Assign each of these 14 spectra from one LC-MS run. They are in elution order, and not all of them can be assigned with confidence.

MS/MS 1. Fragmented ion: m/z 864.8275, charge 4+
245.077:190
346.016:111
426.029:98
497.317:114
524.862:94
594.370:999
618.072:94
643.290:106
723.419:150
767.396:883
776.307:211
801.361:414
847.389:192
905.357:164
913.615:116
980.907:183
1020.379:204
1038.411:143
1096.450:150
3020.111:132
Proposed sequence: KESGGSDDEDEDDDDDESSEDSEDEEPPPKR selected as M+2 [strong, 90%]
Cleavages seen: 9 of 30
Annotation: 245.077 int DE | 497.317 y(4) | 594.370 y(5) | 723.419 y(6) | 776.307 b(8) | 801.361 y(14)^2 | 905.357 b(9) | 980.907 y(17)^2 | 1020.379 b(10) | 1038.411 y(18)^2

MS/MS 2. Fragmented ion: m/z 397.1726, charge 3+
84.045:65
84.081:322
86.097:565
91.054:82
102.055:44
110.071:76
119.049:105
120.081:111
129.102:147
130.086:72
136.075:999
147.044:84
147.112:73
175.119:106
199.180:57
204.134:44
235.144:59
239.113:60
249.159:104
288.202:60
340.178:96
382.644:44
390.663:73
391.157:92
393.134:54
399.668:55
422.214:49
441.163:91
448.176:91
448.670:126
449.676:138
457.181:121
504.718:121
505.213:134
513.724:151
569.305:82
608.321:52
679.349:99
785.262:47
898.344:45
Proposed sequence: YIDQEELNK with a calcium ion in place of two protons (+37.947 Da); the site is not settled [strong, 90%]
Annotation: 84.045 imm. E-H2O | 84.081 imm. K-NH3 | 86.097 imm. L/I | 102.055 imm. E | 129.102 y(1)-H2O | 130.086 y(1)-NH3 | 136.075 imm. Y | 147.112 y(1) | 249.159 a(2) | 390.663 y(6)-H2O^2 | 391.157 y(6)-NH3^2 | 399.668 y(6)^2 | 448.176 y(7)-H2O^2 | 448.670 y(7)-NH3^2 | 457.181 y(7)^2 | 504.718 y(8)-H2O^2 | 505.213 y(8)-NH3^2 | 513.724 y(8)^2

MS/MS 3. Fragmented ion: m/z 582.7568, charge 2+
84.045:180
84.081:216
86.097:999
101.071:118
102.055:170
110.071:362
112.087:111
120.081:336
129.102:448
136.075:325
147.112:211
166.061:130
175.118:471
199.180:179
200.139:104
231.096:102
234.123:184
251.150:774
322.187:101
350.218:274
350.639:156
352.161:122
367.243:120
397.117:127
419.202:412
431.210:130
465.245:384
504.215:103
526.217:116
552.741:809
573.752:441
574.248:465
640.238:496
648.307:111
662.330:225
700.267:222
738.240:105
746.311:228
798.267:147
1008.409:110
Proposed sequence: unknown

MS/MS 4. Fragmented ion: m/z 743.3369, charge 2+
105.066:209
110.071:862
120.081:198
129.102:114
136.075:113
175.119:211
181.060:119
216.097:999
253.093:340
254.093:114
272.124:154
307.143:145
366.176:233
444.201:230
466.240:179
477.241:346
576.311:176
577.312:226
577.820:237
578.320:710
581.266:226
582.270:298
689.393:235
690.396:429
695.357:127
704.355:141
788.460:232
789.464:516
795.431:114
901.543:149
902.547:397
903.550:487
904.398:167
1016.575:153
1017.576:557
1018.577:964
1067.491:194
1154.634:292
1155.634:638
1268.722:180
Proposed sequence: STTEYAEFLHC[+57.0215]K [moderate, 75%]; something else [very weak, 25%]
Annotation: 110.071 imm. H | 120.081 imm. F | 129.102 y(1)-H2O | 136.075 imm. Y | 272.124 b(3)-H2O | 307.143 y(2) | 444.201 y(3) | 581.266 b(10)-H2O^2 | 704.355 y(5) | 1067.491 y(8)

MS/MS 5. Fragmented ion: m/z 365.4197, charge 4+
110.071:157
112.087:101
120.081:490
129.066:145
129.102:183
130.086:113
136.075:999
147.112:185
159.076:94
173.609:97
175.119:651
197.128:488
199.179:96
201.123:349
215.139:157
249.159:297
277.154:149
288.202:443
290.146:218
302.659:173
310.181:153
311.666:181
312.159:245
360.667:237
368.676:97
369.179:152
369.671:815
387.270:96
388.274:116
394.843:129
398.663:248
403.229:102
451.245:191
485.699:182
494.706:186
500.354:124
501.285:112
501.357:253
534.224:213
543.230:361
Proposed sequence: LYPPSAEYPDLR with a calcium ion in place of two protons (+37.947 Da); the site is not settled [strong, 90%]
Annotation: 112.087 imm. R-NH3 | 136.075 imm. Y | 175.119 y(1) | 249.159 a(2) | 277.154 b(2) | 288.202 y(2) | 403.229 y(3) | 485.699 y(8)-H2O^2 | 494.706 y(8)^2 | 534.224 y(9)-H2O^2 | 543.230 y(9)^2

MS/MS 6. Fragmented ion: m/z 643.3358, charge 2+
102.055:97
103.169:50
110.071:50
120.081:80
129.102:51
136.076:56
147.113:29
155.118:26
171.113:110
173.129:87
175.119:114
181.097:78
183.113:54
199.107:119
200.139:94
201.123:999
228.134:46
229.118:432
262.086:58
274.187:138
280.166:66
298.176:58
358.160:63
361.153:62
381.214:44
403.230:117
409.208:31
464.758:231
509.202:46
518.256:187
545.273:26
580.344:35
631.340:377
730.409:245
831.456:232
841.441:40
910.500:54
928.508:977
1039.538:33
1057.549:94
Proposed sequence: DLEPTVIDEVR [very strong, 99%]
Precursor mass error: +0.7 ppm
Cleavages seen: 9 of 10
Peptide ends: one end was not made by the enzyme
Annotation: 102.055 imm. E | 171.113 int PT-CO | 175.119 y(1) | 181.097 int PT-H2O | 199.107 int PT | 201.123 a(2) | 229.118 b(2) | 274.187 y(2) | 280.166 int PTV-H2O | 298.176 int PTV | 358.160 b(3) | 403.230 y(3) | 464.758 y(8)^2 | 518.256 y(4) | 631.340 y(5) | 730.409 y(6) | 831.456 y(7) | 910.500 y(8)-H2O | 928.508 y(8) | 1039.538 y(9)-H2O | 1057.549 y(9)

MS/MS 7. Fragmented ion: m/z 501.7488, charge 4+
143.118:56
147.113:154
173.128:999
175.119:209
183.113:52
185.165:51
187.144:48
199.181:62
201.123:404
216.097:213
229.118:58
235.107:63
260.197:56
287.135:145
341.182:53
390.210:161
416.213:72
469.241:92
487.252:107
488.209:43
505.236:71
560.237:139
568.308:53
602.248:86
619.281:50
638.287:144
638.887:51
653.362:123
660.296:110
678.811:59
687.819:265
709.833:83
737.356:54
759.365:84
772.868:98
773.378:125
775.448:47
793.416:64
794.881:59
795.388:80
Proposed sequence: no confident match

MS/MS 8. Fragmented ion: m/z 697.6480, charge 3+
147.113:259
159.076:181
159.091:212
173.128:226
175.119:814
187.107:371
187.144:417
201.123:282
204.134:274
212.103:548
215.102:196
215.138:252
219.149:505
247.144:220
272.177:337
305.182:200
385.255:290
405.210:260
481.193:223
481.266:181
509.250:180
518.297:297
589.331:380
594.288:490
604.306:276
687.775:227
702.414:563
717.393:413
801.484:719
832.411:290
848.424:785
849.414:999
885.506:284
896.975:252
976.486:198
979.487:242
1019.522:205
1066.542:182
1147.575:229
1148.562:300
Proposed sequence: GTGGVDTAATGSVFDISNLDR, carrying a calcium ion in place of two protons (+37.947 Da) at an undetermined site [weak, 40%]; something else [weak, 60%]
Annotation: 159.076 b(2) | 175.119 y(1) | 604.306 y(5) | 717.393 y(6) | 832.411 y(7) | 979.487 y(8) | 1147.575 y(10)-H2O | 1148.562 y(10)-NH3

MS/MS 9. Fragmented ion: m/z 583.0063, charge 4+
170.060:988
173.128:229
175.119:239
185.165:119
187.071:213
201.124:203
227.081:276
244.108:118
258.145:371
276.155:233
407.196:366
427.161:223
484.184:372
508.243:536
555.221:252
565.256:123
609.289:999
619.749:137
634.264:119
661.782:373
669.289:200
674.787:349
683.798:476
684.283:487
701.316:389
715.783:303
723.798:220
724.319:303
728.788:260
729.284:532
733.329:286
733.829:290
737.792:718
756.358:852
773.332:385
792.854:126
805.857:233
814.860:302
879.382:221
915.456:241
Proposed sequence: WGEAGAEYVVESTGVFTTMEK and a calcium ion in place of two protons (+37.947 Da), position not fixed by the fragments [strong, 90%]
Annotation: 187.071 int GE | 244.108 b(2) | 258.145 y(2)-H2O | 276.155 y(2) | 407.196 y(3) | 508.243 y(4) | 609.289 y(5) | 634.264 y(11)^2 | 674.787 y(12)-H2O^2 | 683.798 y(12)^2 | 724.319 y(13)-H2O^2 | 733.329 y(13)^2 | 733.829 y(13)^2 M+1 | 756.358 y(6) | 805.857 y(14)-H2O^2 | 814.860 y(14)^2 | 879.382 y(15)^2

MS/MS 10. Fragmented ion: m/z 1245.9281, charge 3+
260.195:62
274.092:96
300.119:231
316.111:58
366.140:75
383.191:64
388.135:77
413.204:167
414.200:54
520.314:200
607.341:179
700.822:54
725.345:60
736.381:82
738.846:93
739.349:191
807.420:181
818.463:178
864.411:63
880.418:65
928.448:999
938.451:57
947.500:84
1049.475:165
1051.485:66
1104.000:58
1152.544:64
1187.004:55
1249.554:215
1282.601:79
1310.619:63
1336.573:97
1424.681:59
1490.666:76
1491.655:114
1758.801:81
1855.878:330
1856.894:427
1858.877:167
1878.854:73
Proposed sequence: QVAPLEN[+0.9840]GAAAEEEEEPIPPMSSYC[+57.0215]LLAESPYIK selected as M+2 [weak, 60%]; something else [weak, 40%]
Annotation: 260.195 y(2) | 388.135 int EEE | 520.314 y(4) | 607.341 y(5) | 736.381 y(6) | 807.420 y(7) | 864.411 b(9)-NH3 | 928.448 y(16)^2 | 1152.544 b(12) | 1282.601 y(22)-H2O^2 | 1855.878 y(16) | 1856.894 y(16) M+1 | 1878.854 b(18)

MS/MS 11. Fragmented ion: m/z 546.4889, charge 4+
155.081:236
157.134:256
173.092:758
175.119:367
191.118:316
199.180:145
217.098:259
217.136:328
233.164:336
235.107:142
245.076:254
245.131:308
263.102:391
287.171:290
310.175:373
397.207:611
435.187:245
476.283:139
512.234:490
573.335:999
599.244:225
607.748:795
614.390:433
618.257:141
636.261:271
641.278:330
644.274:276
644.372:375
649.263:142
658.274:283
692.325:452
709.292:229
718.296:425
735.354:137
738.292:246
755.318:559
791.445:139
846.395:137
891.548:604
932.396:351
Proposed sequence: TAFDEAIAELDTLNEDSYK and a calcium ion in place of two protons (+37.947 Da), position not fixed by the fragments [strong, 90%]
Annotation: 155.081 b(2)-H2O | 173.092 b(2) | 310.175 y(2) | 397.207 y(3) | 435.187 b(4) | 512.234 y(4) | 618.257 y(10)^2 | 641.278 y(5) | 709.292 y(12)-H2O^2 | 718.296 y(12)^2 | 738.292 y(6)-NH3 | 755.318 y(6) | 932.396 y(16)^2

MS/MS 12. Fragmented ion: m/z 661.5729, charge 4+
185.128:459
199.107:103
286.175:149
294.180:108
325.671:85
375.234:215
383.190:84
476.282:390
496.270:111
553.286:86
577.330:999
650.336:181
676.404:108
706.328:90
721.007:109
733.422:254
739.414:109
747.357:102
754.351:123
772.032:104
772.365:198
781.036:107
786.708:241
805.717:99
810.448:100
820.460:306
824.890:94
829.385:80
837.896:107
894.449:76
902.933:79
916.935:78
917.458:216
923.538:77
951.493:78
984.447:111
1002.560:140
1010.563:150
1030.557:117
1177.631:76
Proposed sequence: LATPTYGDLNHLVSATMSGVTTSLR + a calcium ion in place of two protons (+37.947 Da) (site open) [weak, 40%]; something else [weak, 60%]
Annotation: 185.128 b(2) | 199.107 int TP | 286.175 b(3) | 375.234 y(3) | 476.282 y(4) | 553.286 y(11)-H2O^2 | 577.330 y(5) | 676.404 y(6) | 733.422 y(7) | 754.351 y(21)^3 | 786.708 y(22)^3 | 820.460 y(8) | 837.896 b(16)-H2O^2 | 951.493 y(9) | 984.447 b(19)^2

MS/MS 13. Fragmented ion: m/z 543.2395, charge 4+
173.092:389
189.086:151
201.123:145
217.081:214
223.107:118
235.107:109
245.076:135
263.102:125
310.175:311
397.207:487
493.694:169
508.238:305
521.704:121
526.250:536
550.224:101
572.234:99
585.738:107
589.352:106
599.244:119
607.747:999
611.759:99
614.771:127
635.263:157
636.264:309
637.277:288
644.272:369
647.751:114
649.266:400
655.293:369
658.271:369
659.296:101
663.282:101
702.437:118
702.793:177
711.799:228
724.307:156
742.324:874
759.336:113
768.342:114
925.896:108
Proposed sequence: TAFDEAIAELDTLSEESYK with a calcium ion in place of two protons (+37.947 Da); the site is not settled [strong, 90%]
Annotation: 173.092 b(2) | 189.086 int DT-CO | 201.123 int LS | 217.081 int DT | 235.107 int FD-CO | 245.076 int DE | 263.102 int FD | 310.175 y(2) | 397.207 y(3) | 508.238 y(4)-H2O | 526.250 y(4) | 635.263 b(6) | 637.277 y(5)-H2O | 655.293 y(5) | 702.793 y(12)-H2O^2 | 711.799 y(12)^2 | 724.307 y(6)-H2O | 742.324 y(6) | 759.336 y(13)-H2O^2 | 768.342 y(13)^2 | 925.896 y(16)^2

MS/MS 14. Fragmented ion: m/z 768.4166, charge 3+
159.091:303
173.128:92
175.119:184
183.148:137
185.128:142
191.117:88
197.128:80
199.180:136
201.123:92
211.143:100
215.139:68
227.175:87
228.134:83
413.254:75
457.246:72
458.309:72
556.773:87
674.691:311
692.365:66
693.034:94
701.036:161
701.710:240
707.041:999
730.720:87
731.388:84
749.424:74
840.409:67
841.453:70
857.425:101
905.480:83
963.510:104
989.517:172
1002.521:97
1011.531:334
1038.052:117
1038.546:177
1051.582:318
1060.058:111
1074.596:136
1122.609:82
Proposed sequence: LAPPLVTLLSGEPEVQYVALR plus a calcium ion in place of two protons (+37.947 Da), site not determined [weak, 40%]; something else [weak, 60%]
Annotation: 175.119 y(1) | 185.128 b(2) | 458.309 y(4) | 674.691 y(18)^3 | 707.041 y(19)^3 | 730.720 y(20)^3 | 749.424 y(6) | 1002.521 y(18)-H2O^2 | 1011.531 y(18)^2 | 1060.058 y(19)^2 | 1074.596 y(9)

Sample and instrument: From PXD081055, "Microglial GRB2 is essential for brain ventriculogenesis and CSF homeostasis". Source species: Mus musculus. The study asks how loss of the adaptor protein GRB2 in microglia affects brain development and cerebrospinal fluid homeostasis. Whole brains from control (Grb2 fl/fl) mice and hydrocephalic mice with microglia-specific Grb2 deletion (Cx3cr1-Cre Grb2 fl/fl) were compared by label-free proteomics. The sample: material: whole brain; genotype: wild type (Grb2 fl/fl control). Proteins were cut into peptides with trypsin. For these measurements the instrument was Q Exactive Plus and fragmentation was done by HCD.